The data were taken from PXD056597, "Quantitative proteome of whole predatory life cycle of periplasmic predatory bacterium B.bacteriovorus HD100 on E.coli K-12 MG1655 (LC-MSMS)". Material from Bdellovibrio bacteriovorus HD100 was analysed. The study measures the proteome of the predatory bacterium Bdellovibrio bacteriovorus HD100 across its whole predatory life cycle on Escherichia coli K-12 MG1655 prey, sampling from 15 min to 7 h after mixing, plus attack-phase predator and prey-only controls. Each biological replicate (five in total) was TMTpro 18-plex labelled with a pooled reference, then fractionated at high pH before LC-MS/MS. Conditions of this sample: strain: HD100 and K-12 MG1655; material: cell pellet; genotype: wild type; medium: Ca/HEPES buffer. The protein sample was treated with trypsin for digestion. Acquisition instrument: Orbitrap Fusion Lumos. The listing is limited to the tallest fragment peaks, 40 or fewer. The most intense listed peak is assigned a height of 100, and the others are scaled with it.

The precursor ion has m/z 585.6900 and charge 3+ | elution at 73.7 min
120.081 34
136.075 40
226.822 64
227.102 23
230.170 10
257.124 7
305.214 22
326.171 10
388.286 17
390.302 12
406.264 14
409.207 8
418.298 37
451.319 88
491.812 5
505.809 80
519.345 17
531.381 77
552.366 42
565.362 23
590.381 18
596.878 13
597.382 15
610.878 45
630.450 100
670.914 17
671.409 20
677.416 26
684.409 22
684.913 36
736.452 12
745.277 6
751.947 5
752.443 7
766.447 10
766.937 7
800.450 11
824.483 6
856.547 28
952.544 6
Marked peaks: b3 630.450 | y1 451.319 | b2 531.381 | y2 552.366 | b1 418.298 | b5 856.547 | cleaved tag 305.214 | a1 390.302 | y4-CH4SO 736.452 | y4 800.450 | VPE internal 326.171
Rank 1: (tmtpro)-ILVPEVTM(ox)TK(tmtpro) (confidence 99%)
Formula: C67[13C]14H141N13[15N]4O22S
Theoretical neutral mass: 1754.0509 Da
Error: -1.5 ppm
Matched intensity: 42%
Bonds covered: 7 of 9
Protein match: PLD phosphodiesterase domain-containing protein (Bd1257, Q6MNJ6)
Organism: Bdellovibrio bacteriovorus
Residues the ladder does not order: P4-E5, T7-M8
Looks chimeric with: (tmtpro)-TIASFQQQLSDM(ox)GYK(tmtpro), charge 4, m/z 586.06; its peaks: b2 519.345 | b3 590.381 | b4 677.416 | b5 824.483 | b6 952.544